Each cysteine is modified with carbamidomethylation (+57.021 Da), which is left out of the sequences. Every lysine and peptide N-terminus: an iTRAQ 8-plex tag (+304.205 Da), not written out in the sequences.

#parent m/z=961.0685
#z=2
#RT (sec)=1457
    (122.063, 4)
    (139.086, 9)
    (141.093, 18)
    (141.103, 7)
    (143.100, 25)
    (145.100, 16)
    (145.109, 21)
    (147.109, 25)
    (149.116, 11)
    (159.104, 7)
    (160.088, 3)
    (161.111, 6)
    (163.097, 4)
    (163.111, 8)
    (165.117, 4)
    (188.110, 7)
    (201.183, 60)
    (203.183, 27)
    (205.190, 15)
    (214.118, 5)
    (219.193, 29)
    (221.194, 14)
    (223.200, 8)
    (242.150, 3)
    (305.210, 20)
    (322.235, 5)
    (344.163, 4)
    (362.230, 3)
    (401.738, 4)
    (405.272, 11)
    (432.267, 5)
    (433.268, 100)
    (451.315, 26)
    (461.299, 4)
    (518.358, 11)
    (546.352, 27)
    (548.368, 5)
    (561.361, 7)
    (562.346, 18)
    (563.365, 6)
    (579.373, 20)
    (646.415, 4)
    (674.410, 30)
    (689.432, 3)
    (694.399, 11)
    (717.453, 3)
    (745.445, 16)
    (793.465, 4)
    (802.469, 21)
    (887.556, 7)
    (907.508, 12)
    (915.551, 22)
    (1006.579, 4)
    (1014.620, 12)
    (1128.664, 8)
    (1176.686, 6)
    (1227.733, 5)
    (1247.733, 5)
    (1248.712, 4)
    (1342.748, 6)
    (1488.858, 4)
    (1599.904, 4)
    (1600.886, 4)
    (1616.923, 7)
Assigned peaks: 451.315: y1+ +K, 579.373: y2+ +Q, 694.399: y3+ +D, 793.465: y4+ +V, 907.508: y5+ +N, 1006.579: y6+ +V, 1176.686: y8+ +GL, 1488.858: y11+ +IQA, 433.268: b1+ +Q, 546.352: b2+ +I, 674.410: b3+ +Q, 745.445: b4+ +A, 802.469: b5+ +G, 915.551: b6+ +L, 1014.620: b7+ +V, 1128.664: b8+ +N, 1227.733: b9+ +V, 1342.748: b10+ +D, 561.361: y2-H2O+, 562.346: y2-NH3+, 405.272: a1+, 518.358: a2+, 646.415: a3+, 717.453: a4+, 887.556: a6+, 214.118: internal VN, 242.150: internal IQ, 305.210: whole tag
Peptide: QIQAGLVNVDQK (confidence 0.99)
Error: -1.5 ppm
Species: Microcystis aeruginosa
Order taken from the database: none

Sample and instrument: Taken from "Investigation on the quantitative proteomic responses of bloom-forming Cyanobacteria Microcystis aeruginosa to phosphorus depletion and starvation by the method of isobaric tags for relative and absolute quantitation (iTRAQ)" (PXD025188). Organism(s): Microcystis aeruginosa. The sample: strain: FACHB-905; material: cells; medium: BG-11 with varied phosphorus; time: 7 days; mixed conditions: phosphorus 5.4 mg/L (2 replicates), 0.054 mg/L (3 replicates), 0 mg/L (3 replicates); fraction: SCX fraction 6. The digesting enzyme was trypsin. Setup: Q Exactive HF, HCD.